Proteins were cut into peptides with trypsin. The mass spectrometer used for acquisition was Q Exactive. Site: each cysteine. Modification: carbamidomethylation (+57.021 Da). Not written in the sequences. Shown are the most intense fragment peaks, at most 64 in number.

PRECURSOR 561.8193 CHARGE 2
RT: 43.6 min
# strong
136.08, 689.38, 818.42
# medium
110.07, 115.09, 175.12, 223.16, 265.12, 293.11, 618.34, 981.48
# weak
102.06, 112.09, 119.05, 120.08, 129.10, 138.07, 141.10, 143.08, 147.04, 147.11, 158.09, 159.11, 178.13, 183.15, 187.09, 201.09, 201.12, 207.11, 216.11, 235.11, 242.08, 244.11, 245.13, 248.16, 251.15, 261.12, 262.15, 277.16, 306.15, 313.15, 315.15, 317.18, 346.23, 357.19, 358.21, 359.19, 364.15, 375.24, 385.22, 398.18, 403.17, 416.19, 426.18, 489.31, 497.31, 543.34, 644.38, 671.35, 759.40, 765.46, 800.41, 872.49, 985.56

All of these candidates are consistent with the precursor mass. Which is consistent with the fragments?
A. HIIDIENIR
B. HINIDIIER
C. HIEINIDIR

HIIDIENIR, listed as A.

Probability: 0.99
Ions assigned: E immonium (102.06); H immonium (110.07); R-NH3 immonium (112.09); y1-NH3 (158.09); y1 (175.12); a2 (223.16); b2 (251.15); b3-H2O (346.23); y3-NH3 (385.22); y5 (644.38); y6 (759.40); y7 (872.49); y8 (985.56)